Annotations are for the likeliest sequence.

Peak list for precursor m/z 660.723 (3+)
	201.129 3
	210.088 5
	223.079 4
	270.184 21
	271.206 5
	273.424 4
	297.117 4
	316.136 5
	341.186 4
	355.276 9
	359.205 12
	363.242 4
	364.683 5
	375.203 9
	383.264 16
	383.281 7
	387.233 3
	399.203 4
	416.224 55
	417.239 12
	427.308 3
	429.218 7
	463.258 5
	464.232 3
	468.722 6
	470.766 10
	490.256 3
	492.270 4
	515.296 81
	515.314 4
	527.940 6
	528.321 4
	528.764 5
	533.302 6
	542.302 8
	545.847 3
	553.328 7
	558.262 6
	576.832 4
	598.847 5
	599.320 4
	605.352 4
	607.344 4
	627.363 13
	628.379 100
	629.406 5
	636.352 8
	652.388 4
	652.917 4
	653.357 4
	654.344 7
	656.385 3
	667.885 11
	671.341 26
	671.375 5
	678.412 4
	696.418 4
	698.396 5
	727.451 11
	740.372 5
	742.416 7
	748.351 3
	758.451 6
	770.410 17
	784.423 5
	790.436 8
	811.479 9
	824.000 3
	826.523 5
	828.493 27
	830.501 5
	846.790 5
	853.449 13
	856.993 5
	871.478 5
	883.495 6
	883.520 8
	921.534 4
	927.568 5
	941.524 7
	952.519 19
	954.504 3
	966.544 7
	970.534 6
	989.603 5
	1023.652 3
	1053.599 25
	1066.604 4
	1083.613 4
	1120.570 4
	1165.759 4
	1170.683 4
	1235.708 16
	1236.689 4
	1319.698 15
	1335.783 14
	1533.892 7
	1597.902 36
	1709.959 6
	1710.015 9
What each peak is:
  359.205 y3
  416.224 y4
  515.296 y5
  628.379 y6
  727.451 y7
  828.493 y8
  927.568 y9
  1597.902 y15
  270.184 b3
  383.264 b4
  627.363 b6
  698.396 b7
  811.479 b8
  1053.599 b10
  399.203 y4-17
  576.832 y11-17^2
  1335.783 y13-18
  742.416 y14-17^2
  790.436 y15-18^2
  989.603 b10-64
  1235.708 b12-18
  316.136 int PM(ox)A
  341.186 int VGSP
  429.218 int LPM(ox)A
  558.262 int PM(ox)ALE
  671.341 int PM(ox)ALEL
First choice: GLVLPM(ox)ALELVTVLVGSPR
Match probability: 0.99
Close rivals: n/a
Formula: C90H158N22O25S; Calculated monoisotopic mass: 1979.1489 Da; Explained intensity: 55%; Bond coverage: 12 of 18; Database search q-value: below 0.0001; Protein match: Galactokinase (GALK1, A6H768); Residues: 50-68; Protein's organism: Bos taurus; Precursor neutral mass: 1979.147 Da

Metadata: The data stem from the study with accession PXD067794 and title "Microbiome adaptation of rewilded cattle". The sample was obtained from Bos taurus. Sample details: material: feces; setting: rewilded free-ranging herd, forest and coastal foraging; extract: microbial cell protein, in-gel tryptic digest. Enzyme: trypsin. Instrument | timsTOF Pro.